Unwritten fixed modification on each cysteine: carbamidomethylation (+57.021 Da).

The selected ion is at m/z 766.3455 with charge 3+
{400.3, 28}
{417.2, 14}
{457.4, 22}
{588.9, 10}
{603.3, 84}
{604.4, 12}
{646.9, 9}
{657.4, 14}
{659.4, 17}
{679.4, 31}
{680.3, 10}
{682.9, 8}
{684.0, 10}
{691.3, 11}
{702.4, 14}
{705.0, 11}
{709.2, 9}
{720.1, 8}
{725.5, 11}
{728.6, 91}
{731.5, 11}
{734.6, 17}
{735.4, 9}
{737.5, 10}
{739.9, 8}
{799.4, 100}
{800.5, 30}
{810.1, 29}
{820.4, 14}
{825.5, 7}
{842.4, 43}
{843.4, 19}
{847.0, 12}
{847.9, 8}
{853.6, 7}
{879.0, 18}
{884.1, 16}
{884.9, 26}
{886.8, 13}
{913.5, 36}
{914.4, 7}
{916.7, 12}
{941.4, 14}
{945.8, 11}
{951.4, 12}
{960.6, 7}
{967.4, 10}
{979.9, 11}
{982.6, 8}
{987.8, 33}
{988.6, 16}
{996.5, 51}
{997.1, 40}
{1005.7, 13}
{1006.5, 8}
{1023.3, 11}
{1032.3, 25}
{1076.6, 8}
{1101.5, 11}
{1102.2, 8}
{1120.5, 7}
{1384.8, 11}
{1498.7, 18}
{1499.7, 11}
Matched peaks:
- y3, 417.2
- y4, 603.3
- y5, 702.4
- y6, 799.4
- y7, 913.5
- y7 2+, 457.4
- y8, 1076.6
- y10 2+, 646.9
- y11 2+, 728.6
- y12 2+, 810.1
- y15 2+, 996.5
- y16 2+, 1032.3
- b6, 679.4
- b7, 842.4
- b9, 1120.5
- b12, 1498.7
- b11-H2O 2+, 684.0
- y6 2+ or y3-NH3, 400.3
- y4 iso1, 604.4
- b6 iso1, 680.3
- y6 iso1, 800.5
- b7 iso1, 843.4
- y7 iso1, 914.4
- b12 iso1, 1499.7
Top candidate: AYAPEFYYDTYNPVWQNR
Match confidence: 99%
PTMs: none | Elemental formula: C109H141N25O31 | Share of listed intensity explained: 58% | Bond coverage: 12 of 17 | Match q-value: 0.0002 | Precursor neutral mass: 2296.015 Da | Stretches of unproven order: A1-Y2, P4-F6, Q16-R18

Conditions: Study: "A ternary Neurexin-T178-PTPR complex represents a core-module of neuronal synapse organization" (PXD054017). The study covers Mus musculus and Rattus norvegicus. Recorded for this sample: material: brain membrane fraction; treatment: affinity purification with anti-GBRA1; method: Orbitrap Elite, CID top10. Digested with trypsin. Fragment m/z values are accurate only to about 0.5.